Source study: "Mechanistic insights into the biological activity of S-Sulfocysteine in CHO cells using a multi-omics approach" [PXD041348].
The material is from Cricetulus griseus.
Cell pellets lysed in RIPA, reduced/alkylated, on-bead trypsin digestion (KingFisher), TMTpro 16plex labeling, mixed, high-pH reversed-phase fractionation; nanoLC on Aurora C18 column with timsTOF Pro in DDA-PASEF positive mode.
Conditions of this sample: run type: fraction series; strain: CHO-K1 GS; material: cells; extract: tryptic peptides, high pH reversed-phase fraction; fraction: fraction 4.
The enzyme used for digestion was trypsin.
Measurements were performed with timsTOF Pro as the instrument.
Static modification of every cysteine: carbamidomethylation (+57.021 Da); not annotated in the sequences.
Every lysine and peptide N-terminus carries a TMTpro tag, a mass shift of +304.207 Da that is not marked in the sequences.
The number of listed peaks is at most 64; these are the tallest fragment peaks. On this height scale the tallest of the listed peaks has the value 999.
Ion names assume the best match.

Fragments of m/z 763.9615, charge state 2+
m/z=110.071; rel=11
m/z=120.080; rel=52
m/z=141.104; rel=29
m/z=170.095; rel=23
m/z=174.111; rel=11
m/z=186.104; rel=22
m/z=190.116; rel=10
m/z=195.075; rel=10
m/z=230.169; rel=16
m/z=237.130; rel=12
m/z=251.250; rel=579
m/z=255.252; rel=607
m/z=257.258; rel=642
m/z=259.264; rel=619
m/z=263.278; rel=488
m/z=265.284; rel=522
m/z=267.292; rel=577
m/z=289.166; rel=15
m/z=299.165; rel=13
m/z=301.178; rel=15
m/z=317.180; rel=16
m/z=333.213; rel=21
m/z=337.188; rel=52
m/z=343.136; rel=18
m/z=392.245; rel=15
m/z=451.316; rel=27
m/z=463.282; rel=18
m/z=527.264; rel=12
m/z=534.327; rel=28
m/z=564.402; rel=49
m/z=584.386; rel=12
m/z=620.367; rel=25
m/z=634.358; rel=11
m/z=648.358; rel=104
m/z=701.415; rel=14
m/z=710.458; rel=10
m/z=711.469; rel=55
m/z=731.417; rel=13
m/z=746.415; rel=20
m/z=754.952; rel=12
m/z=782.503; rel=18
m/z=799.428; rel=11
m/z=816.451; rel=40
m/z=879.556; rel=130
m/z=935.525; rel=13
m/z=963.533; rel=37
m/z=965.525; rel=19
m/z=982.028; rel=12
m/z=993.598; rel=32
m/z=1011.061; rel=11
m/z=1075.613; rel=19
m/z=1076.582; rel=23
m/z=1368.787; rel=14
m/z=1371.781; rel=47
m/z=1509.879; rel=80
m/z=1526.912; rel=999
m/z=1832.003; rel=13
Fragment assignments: y1+ = 451.316, y2+ = 564.402, y3+ = 711.469, y4+ = 782.503, y5+ = 879.556, y6+ = 993.598, b1+ = 392.245, b2+ = 463.282, b3+ = 534.327, b4+ = 648.358, b6+ = 816.451, b7+ = 963.533, b6-NH3+ = 799.428, a4+ = 620.367, a7+ = 935.525, p-H2O++ = 754.952, p+ = 1526.912, immonium F = 120.080
Likeliest peptide: SAANPAFLK
Estimated confidence: fairly confident
Lower-ranked matches: nothing close
Precursor error: -1.9 ppm
Explained intensity: 26%
Cleavages seen: 8 of 8
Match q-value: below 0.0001
Stretches of unproven order: none